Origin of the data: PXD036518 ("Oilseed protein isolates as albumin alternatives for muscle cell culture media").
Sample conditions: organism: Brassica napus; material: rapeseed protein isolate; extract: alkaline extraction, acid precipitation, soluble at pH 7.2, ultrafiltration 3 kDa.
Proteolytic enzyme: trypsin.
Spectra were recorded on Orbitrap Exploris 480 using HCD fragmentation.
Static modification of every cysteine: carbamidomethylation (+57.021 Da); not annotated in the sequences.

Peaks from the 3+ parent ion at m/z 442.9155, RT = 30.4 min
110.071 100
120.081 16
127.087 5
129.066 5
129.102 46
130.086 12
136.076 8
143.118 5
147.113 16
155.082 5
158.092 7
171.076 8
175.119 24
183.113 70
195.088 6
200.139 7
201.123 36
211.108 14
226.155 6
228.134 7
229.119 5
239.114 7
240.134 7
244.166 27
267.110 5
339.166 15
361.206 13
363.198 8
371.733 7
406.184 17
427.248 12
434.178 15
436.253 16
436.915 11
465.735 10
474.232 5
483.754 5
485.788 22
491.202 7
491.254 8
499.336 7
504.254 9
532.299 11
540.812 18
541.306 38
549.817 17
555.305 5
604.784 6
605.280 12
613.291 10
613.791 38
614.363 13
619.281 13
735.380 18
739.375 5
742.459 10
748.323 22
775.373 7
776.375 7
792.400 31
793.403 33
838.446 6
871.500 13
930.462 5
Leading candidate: EVQVEKDRVPK [very high]
Monoisotopic mass: 1325.7303 Da
Error: -4.2 ppm
Intensity explained: 37%
Neutral mass: 1325.725 Da
Residues the ladder does not order: E1-V2, R8-V9
Peaks accounted for:
y1 147.113
y2 244.166
y4 499.336
y5 614.363
y6 742.459
y6(2+) 371.733
y7 871.500
y7(2+) 436.253
y8(2+) 485.788
y9(2+) 549.817
b2 229.119
y1-H2O 129.102
y1-NH3 130.086
y2-H2O 226.155
y7-H2O(2+) 427.248
y9-H2O(2+) 540.812
y9-NH3(2+) 541.306
b2-H2O 211.108
b3-H2O 339.166
b8-H2O(2+) 483.754
a2 201.123
prec-H2O(3+) 436.915